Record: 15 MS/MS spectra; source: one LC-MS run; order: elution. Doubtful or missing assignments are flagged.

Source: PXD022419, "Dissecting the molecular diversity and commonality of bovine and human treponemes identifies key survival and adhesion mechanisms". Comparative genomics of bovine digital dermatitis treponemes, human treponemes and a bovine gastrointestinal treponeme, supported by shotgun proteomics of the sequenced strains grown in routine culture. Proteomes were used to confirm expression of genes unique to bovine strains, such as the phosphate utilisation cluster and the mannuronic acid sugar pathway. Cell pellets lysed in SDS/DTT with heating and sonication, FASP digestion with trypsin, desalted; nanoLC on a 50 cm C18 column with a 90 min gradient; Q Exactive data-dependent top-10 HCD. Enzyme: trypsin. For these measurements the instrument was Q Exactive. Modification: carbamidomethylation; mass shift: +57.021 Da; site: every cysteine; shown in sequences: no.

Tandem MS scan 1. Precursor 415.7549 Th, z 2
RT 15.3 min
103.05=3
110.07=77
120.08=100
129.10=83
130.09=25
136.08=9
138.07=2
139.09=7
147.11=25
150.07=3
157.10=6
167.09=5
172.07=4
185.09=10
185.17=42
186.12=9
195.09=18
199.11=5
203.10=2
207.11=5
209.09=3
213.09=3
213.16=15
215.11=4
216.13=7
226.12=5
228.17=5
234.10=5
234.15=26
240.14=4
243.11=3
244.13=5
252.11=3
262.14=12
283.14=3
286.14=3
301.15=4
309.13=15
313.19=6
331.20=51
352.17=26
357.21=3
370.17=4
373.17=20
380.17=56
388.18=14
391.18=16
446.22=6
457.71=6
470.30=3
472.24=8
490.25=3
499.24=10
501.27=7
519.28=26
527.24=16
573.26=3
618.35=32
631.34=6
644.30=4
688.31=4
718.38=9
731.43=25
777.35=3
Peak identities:
- y1-H2O, 129.10
- a2, 185.17
- y5, 618.35
- y4, 519.28
- y1, 147.11
- y6, 731.43
- y1-NH3, 130.09
- y3-H2O, 373.17
- y3, 391.18
- b2, 213.16
- y2, 262.14
- int VKED, 472.24
- y4-H2O, 501.27
- y2-H2O, 244.13
- int LVKE, 470.30
- y6-H2O^2, 357.21
Best candidate: VLVKEDK, probability 0.99
Modifications: none | Elemental formula: C37H67N9O12 | Explained intensity: 37% | Bonds covered: 6 of 6
Further peaks fit a co-eluting peptide: HGGGAFSGKDPSK/3 at m/z 415.54, with b2 195.09, y2 234.15, b3 252.11, b4 309.13, y3 331.20, b5 380.17, y4 446.22, b6 527.24, y6 631.34, y7 718.38

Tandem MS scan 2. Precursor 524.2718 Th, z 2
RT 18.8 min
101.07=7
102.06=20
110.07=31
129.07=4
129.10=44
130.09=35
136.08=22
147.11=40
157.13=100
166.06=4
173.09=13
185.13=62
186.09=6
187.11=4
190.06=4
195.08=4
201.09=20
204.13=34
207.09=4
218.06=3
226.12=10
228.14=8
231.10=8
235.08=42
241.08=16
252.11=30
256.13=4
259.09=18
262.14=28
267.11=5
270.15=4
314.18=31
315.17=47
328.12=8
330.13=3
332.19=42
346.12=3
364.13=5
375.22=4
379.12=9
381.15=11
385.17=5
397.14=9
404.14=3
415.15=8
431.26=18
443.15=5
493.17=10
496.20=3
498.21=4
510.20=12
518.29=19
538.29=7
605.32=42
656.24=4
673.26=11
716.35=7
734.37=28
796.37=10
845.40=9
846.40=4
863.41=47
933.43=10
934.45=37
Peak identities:
- a2, 157.13
- b2, 185.13
- y8, 863.41
- y3-NH3, 315.17
- y1-H2O, 129.10
- y6, 605.32
- y3, 332.19
- y1, 147.11
- y9, 934.45
- y1-NH3, 130.09
- y2, 204.13
- y3-H2O, 314.18
- y7, 734.37
- int AE, 201.09
- imm(E), 102.06
- y5, 518.29
- int EE, 259.09
- y4, 431.26
- int EE-H2O, 241.08
- int AE-CO, 173.09
- y8-H2O, 845.40
- int EE-CO, 231.10
- int VQ, 228.14
- b7, 716.35
- imm(Q), 101.07
- int QG, 186.09
- y2-NH3, 187.11
- int AEE, 330.13
Best candidate: LAEESSVQGK, probability 0.99
Modifications: none | Elemental formula: C43H74N12O18 | Explained intensity: 69% | Bonds covered: 9 of 9
Further peaks fit a co-eluting peptide: NHEEYLDK/2 at m/z 524.24, with b2 252.11, y2 262.14, y3 375.22, b3 381.15, b4 510.20, y4 538.29, b5 673.26, y6 796.37, y7 933.43

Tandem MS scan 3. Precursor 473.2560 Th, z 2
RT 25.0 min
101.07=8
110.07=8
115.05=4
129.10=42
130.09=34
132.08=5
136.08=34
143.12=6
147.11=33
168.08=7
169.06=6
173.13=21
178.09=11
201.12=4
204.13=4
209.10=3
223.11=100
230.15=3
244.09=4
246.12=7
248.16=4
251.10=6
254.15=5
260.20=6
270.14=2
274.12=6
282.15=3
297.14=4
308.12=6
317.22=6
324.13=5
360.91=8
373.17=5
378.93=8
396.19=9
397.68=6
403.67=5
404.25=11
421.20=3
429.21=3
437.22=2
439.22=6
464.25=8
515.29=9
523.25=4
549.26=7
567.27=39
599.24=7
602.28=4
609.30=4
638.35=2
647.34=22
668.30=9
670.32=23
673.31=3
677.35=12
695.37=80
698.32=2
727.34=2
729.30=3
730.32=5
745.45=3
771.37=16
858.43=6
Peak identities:
- y1-H2O, 129.10
- y1-NH3, 130.09
- y1, 147.11
- y6, 647.34
- y4, 404.25
- b7-H2O, 668.30
- b4-H2O, 396.19
- y5-NH3, 515.29
- precursor-H2O^2, 464.25
- a1, 101.07
- b2-H2O, 168.08
- y3, 317.22
- y2, 260.20
- b2-NH3, 169.06
- b3-NH3, 282.15
Best candidate: QGIDQSGLK, probability 0.99
Modifications: none | Elemental formula: C39H68N12O15 | Explained intensity: 29% | Bonds covered: 5 of 8

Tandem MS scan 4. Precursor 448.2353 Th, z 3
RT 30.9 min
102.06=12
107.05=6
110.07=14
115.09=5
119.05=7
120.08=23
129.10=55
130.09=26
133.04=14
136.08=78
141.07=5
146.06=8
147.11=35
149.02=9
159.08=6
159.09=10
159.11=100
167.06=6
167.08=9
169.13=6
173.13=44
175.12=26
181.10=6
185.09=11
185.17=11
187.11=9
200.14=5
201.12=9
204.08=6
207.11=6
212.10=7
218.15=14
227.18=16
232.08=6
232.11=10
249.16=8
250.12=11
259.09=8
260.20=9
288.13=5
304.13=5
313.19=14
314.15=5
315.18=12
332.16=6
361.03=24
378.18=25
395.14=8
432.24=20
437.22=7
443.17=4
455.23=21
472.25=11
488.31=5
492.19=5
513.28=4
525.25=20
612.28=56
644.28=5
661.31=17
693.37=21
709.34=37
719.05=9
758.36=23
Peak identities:
- y1, 175.12
- y6, 758.36
- b5-NH3, 455.23
- y3, 432.24
- y5, 661.31
- b5, 472.25
- imm(W), 159.09
- y5-NH3, 644.28
Best candidate: KGTANIPNDAWR, probability 0.90
Modifications: none | Elemental formula: C58H91N19O18 | Explained intensity: 13% | Bonds covered: 5 of 11
Further peaks fit a co-eluting peptide: SVPSFCAK/2 at m/z 448.22, with y1 147.11, b2 187.11, y2 218.15, y3 378.18, y4 525.25, y5 612.28, y6 709.34

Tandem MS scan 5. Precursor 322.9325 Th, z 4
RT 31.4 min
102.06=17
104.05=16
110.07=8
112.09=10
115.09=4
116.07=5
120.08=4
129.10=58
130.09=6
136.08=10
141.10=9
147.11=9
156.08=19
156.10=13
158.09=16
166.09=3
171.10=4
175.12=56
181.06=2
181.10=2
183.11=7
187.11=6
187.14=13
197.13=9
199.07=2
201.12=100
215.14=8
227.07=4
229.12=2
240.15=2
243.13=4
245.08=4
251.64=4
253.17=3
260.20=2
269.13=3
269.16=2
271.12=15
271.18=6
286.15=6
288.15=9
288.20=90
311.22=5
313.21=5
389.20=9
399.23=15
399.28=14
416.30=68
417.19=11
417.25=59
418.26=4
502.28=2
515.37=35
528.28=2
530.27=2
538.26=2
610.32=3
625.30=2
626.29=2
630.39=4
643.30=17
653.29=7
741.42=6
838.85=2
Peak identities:
- y2, 288.20
- y3, 416.30
- y1, 175.12
- y4, 515.37
- imm(E), 102.06
- y1-NH3, 158.09
- imm(M), 104.05
- b2-NH3, 271.12
- y3-NH3, 399.28
- b3, 417.19
- imm(R-NH3), 112.09
- b2, 288.15
- a3, 389.20
- int EL-CO, 215.14
- y6-H2O, 741.42
- y2-NH3, 271.18
- int RE, 286.15
- y5, 630.39
- int ED, 245.08
- int ED-H2O, 227.07
- int EL, 243.13
- b4, 530.27
- a4, 502.28
- int RELE, 528.28
Best candidate: MRELEDVKIR, probability 0.99
Modifications: none | Elemental formula: C54H97N17O17S | Explained intensity: 49% | Bonds covered: 8 of 9

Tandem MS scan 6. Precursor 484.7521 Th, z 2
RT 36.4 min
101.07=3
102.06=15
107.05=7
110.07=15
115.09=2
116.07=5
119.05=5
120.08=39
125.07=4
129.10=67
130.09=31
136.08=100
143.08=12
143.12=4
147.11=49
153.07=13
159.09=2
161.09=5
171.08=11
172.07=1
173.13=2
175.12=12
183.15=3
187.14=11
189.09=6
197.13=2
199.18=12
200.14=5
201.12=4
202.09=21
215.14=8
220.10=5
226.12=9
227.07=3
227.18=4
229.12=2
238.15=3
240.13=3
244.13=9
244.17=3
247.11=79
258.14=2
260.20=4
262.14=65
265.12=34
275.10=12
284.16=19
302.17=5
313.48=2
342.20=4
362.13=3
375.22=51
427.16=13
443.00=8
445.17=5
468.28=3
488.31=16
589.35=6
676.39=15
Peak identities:
- imm(Y), 136.08
- y1-H2O, 129.10
- y2, 262.14
- y3, 375.22
- y1, 147.11
- a2, 265.12
- y1-NH3, 130.09
- int STI-H2O, 284.16
- y4, 488.31
- a1, 102.06
- y6, 676.39
- b2-H2O, 275.10
- int IL-CO, 199.18
- int ST-H2O, 171.08
- int TI-CO, 187.14
- y2-H2O, 244.13
- int TI, 215.14
- y5, 589.35
- int ST, 189.09
- int STI, 302.17
- int ST-CO, 161.09
- int IL, 227.18
- int ILD, 342.20
- int LD-CO, 201.12
- b3-H2O, 362.13
- int LD, 229.12
- int TI-H2O, 197.13
Best candidate: EYSTILDK, probability 0.99
Modifications: none | Elemental formula: C43H69N9O16 | Explained intensity: 66% | Bonds covered: 6 of 7

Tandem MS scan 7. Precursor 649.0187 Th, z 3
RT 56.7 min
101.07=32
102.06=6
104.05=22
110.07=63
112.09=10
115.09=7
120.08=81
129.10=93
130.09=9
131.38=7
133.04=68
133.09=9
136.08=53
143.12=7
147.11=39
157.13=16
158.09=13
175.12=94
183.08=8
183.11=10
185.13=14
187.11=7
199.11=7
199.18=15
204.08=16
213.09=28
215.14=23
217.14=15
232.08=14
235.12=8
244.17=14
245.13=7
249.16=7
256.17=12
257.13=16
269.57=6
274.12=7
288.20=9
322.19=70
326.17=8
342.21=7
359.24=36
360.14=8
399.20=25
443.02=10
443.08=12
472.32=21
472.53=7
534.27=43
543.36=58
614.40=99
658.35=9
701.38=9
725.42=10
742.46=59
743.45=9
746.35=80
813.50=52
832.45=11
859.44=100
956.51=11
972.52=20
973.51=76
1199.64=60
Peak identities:
- b8, 859.44
- y6, 614.40
- y1, 175.12
- b7, 746.35
- y9, 973.51
- b3, 322.19
- imm(C(cam)), 133.04
- imm(H), 110.07
- y7, 742.46
- y5, 543.36
- y8, 813.50
- b5, 534.27
- y3, 359.24
- imm(Q), 101.07
- int PD, 213.09
- y4, 472.32
- b9, 972.52
- a2, 157.13
- int CA-CO, 204.08
- int CA, 232.08
- b2, 185.13
- y1-NH3, 158.09
- int AAI, 256.17
- y9-NH3, 956.51
- y7-NH3, 725.42
- imm(R-NH3), 112.09
- y2, 288.20
- int CAQ, 360.14
- int HP, 235.12
- int PDL, 326.17
- int LC, 274.12
- y3-NH3, 342.21
Best candidate: IAHPDPDLLCAQAAIALR, probability 0.99
Modifications: only the fixed ones | Elemental formula: C85H141N25O25S | Explained intensity: 65% | Bonds covered: 14 of 17

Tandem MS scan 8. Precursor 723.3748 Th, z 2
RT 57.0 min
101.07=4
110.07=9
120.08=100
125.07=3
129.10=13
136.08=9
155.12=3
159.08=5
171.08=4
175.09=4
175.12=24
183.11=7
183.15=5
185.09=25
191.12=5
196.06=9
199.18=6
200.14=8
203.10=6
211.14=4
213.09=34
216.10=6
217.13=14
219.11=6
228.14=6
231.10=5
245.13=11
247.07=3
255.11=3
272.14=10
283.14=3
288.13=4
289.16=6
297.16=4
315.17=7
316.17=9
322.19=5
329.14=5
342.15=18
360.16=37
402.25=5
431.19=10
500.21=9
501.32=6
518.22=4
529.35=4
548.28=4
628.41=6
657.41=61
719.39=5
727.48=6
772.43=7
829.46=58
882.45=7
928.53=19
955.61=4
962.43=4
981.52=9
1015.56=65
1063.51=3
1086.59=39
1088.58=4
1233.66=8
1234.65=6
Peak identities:
- imm(F), 120.08
- y10, 1015.56
- y6, 657.41
- y8, 829.46
- y11, 1086.59
- b3, 360.16
- b2, 213.09
- a2, 185.09
- y1, 175.12
- y9, 928.53
- b3-H2O, 342.15
- int PF-CO, 217.13
- int PF, 245.13
- y2-NH3, 272.14
- b4, 431.19
- b5-H2O, 500.21
- int PFA, 316.17
- y12, 1233.66
- int LN-CO, 200.14
- int ASVG, 315.17
- y7, 772.43
- y2, 289.16
- int FA, 219.11
- y4, 501.32
- int LN, 228.14
- int VGDG, 329.14
- y3, 402.25
- int AS, 159.08
- int FA-CO, 191.12
- b5, 518.22
Best candidate: DPFASVGDGVVLNR, probability 0.99
Modifications: none | Elemental formula: C63H100N18O21 | Explained intensity: 77% | Bonds covered: 11 of 13

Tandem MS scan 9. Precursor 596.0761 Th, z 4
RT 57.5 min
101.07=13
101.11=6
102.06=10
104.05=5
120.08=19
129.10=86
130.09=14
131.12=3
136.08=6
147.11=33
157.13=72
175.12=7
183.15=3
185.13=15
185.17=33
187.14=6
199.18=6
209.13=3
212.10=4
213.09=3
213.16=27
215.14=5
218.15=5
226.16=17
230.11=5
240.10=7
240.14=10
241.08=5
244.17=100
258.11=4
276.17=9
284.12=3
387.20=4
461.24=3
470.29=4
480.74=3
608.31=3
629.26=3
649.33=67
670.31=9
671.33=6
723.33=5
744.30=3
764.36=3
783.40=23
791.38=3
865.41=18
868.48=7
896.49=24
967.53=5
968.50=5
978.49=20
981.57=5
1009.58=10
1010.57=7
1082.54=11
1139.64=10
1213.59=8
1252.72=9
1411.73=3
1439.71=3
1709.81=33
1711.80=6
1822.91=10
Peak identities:
- y2, 244.17
- y1-H2O, 129.10
- a2, 157.13
- y1, 147.11
- y2-H2O, 226.16
- b2, 185.13
- y1-NH3, 130.09
- y10, 1139.64
- imm(E), 102.06
- y11, 1252.72
- imm(K), 101.11
- imm(M), 104.05
- int TER, 387.20
- int PAD, 284.12
Best candidate: ALQEEKMDALITERPADLLPK, probability 0.90
Modifications: none | Elemental formula: C104H177N27O34S | Explained intensity: 44% | Bonds covered: 5 of 20

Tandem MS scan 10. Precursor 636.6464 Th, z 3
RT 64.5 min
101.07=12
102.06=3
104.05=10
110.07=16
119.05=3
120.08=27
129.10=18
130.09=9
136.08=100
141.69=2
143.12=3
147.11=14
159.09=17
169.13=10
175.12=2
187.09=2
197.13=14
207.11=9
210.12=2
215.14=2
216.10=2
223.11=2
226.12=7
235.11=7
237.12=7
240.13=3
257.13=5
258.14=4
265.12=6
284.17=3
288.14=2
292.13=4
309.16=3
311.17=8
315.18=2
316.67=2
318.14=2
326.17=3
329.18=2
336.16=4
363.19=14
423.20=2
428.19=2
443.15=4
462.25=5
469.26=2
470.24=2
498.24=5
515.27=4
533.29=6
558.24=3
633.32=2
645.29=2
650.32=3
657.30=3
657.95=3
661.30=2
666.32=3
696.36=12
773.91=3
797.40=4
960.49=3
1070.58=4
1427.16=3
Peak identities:
- imm(Y), 136.08
- y1-H2O, 129.10
- imm(W), 159.09
- y3, 363.19
- y1, 147.11
- y6, 696.36
- a1, 101.07
- y1-NH3, 130.09
- int AY-CO, 207.11
- b3-H2O, 311.17
- int AY, 235.11
- int YT-CO, 237.12
- y5, 533.29
- int YT, 265.12
- y4, 462.25
- b4-NH3, 498.24
- y2-H2O, 258.14
- y7, 797.40
- int YQ, 292.13
- int AYT, 336.16
- imm(E), 102.06
- b2, 216.10
- b5-NH3, 661.30
- b3, 329.18
- int AYT-H2O, 318.14
Best candidate: QSLWYQAAYTYAVSEK, probability 0.99
Modifications: none | Elemental formula: C89H126N20O27 | Explained intensity: 62% | Bonds covered: 8 of 15

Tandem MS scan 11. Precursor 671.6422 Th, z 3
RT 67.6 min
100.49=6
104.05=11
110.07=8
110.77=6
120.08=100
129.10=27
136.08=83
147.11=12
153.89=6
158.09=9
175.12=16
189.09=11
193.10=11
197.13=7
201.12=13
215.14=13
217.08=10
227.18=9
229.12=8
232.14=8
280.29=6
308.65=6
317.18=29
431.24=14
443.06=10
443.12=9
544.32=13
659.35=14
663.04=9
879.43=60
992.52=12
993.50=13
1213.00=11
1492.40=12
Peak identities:
- imm(Y), 136.08
- y8, 879.43
- y1, 175.12
- y4, 431.24
- y6, 659.35
- y5, 544.32
- int EV-CO, 201.12
- y9, 992.52
- imm(M), 104.05
- int IL, 227.18
- y1-NH3, 158.09
- int EV, 229.12
- y2, 232.14
Best candidate: SGDEVECMILGYDIQAGR, probability 0.90
Modifications: only the fixed ones | Elemental formula: C83H133N23O31S2 | Explained intensity: 46% | Bonds covered: 7 of 17

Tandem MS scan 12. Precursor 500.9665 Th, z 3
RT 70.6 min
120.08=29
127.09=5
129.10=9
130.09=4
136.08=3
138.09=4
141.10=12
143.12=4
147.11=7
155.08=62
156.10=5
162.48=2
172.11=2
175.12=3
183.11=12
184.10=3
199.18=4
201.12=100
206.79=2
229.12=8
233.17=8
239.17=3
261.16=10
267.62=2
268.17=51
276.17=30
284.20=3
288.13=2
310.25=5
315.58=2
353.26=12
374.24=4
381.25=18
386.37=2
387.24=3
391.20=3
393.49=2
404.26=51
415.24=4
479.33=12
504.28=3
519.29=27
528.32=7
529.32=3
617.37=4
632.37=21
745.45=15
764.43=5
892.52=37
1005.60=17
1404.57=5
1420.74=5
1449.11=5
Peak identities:
- a2, 201.12
- int PG, 155.08
- y3, 404.26
- int LPG, 268.17
- y7, 892.52
- imm(F), 120.08
- y4, 519.29
- y5, 632.37
- int LPGI, 381.25
- y8, 1005.60
- y6, 745.45
- int IF, 261.16
- y1-H2O, 129.10
- int IF-CO, 233.17
- b2, 229.12
- int PGIIF, 528.32
- y1, 147.11
- int PG-CO, 127.09
- y1-NH3, 130.09
- int IIF, 374.24
- y3-NH3, 387.24
- int GII, 284.20
Best candidate: DLPGIIFIIDTRK, probability 0.75; DLPGILFIIDTRK, probability 0.25
Leucine and isoleucine cannot be told apart here.

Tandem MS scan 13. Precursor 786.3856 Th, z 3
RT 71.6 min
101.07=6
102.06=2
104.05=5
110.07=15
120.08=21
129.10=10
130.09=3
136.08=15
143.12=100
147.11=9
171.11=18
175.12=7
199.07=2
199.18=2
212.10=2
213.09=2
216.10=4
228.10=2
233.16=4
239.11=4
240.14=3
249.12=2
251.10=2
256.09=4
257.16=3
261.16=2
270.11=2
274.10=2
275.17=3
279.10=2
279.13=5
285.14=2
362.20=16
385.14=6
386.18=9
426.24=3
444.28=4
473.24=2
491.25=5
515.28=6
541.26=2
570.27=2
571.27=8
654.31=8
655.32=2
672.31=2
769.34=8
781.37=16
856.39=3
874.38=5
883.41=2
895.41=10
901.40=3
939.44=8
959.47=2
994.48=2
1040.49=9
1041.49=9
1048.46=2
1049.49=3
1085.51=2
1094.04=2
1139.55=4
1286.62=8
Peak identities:
- a2, 143.12
- imm(F), 120.08
- b2, 171.11
- y3, 362.20
- imm(H), 110.07
- imm(Y), 136.08
- y1-H2O, 129.10
- y9, 1040.49
- int FTH, 386.18
- y1, 147.11
- y11, 1286.62
- y8, 939.44
- y6, 769.34
- y5, 654.31
- imm(Q), 101.07
- y4, 491.25
- y10, 1139.55
- int DGT-H2O, 256.09
- int LF-CO, 233.16
- int TH, 239.11
- int SQ, 216.10
- y2, 275.17
- y1-NH3, 130.09
- y2-H2O, 257.16
- int FT, 249.12
- imm(E), 102.06
- int DY-CO, 251.10
- int LF, 261.16
- y19-NH3^2, 1085.51
- int HF, 285.14
- int DGT, 274.10
- y4-H2O, 473.24
- int DY, 279.10
Best candidate: GIDGTELFTHFVTGIDYESQK, probability 0.99
Modifications: none | Elemental formula: C106H157N25O36 | Explained intensity: 71% | Bonds covered: 11 of 20

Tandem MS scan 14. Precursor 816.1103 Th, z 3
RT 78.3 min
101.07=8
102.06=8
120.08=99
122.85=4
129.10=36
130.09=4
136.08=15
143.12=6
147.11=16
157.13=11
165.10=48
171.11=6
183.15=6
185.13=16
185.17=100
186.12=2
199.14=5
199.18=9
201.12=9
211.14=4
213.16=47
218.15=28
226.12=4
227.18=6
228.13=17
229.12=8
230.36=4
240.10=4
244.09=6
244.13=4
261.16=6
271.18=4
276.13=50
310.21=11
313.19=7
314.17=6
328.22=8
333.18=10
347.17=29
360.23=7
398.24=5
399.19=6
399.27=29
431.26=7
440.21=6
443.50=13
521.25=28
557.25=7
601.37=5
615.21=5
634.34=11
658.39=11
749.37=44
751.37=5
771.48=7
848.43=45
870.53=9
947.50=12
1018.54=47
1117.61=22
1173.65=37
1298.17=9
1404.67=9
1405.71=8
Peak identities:
- imm(F), 120.08
- y1-H2O, 129.10
- b2, 228.13
- y1, 147.11
- y7, 658.39
- y9, 870.53
- imm(E), 102.06
- y3, 360.23
- y4, 431.26
- y8, 771.48
- y2, 261.16
- y6, 601.37
- y1-NH3, 130.09
- y2-NH3, 244.13
Best candidate: NLNETISLFGTEGTVVIGGLAVNK, probability 0.90
Modifications: none | Elemental formula: C108H180N28O36 | Explained intensity: 22% | Bonds covered: 9 of 23
Further peaks fit a co-eluting peptide: LVFQALAEQDLLGKDKYDVVAVVDLSTDAK/4 at m/z 816.69, with b2 213.16, y2 218.15, y3 333.18, y5 521.25, y6 634.34, y7 749.37, y8 848.43, y9 947.50, y10 1018.54, y11 1117.61

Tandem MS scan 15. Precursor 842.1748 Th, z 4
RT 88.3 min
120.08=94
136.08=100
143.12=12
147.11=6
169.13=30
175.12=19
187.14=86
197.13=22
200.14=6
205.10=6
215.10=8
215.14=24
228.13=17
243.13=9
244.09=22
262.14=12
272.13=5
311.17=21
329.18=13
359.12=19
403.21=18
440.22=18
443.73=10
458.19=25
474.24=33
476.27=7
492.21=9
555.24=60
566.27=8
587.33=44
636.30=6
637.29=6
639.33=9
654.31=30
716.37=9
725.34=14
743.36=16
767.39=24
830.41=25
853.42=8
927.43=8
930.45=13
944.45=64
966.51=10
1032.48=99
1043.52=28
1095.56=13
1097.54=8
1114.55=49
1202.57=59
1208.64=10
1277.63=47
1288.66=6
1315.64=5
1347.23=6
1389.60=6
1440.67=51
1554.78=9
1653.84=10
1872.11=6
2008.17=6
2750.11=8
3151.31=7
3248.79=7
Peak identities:
- imm(Y), 136.08
- imm(F), 120.08
- a2, 187.14
- y8, 944.45
- int PVNED, 555.24
- y12, 1440.67
- y10, 1114.55
- y11, 1277.63
- y5, 587.33
- y4, 474.24
- b6-H2O, 654.31
- y9, 1043.52
- int NLDD, 458.19
- y7, 830.41
- b2, 215.14
- int NE, 244.09
- b2-H2O, 197.13
- b3-H2O, 311.17
- y1, 175.12
- int NED, 359.12
- y3, 403.21
- int IYY, 440.22
- int IN, 228.13
- b7, 743.36
- b7-H2O, 725.34
- b3, 329.18
- y6, 716.37
- int EL, 243.13
- int DV, 215.10
- y10-NH3, 1097.54
- y8-NH3, 927.43
- int IN-CO, 200.14
- int FG, 205.10
- y2-NH3, 272.13
Best candidate: TINLDDAVFGLPVNEDVIYYAVNNELANNR, probability 0.90
Modifications: none | Elemental formula: C149H229N39O50 | Explained intensity: 70% | Bonds covered: 14 of 29
Further peaks fit a co-eluting peptide: LGFREGDAADVAILELVDYTLDK/3 at m/z 841.77, with y1 147.11, y2 262.14, y4 476.27, y8 966.51, b10 1032.48, y9 1095.56, y10 1208.64